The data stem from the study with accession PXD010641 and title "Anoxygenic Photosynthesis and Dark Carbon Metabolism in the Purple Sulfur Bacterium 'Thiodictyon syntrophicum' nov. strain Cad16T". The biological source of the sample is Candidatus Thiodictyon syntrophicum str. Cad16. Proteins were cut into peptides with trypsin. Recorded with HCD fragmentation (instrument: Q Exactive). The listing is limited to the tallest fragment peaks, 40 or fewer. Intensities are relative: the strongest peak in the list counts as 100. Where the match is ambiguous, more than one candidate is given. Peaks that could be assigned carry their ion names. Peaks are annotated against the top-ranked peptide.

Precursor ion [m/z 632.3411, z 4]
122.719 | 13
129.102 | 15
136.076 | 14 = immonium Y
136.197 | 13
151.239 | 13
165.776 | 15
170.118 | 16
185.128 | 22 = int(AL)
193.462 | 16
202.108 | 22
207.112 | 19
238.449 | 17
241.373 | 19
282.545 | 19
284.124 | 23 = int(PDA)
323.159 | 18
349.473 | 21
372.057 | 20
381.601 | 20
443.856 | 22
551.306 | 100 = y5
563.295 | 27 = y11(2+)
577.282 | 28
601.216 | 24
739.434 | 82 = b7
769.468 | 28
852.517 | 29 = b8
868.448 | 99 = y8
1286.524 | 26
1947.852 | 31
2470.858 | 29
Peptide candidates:
* TKPDALLILGDTYSGLSVMPAAHR - toss-up, 60%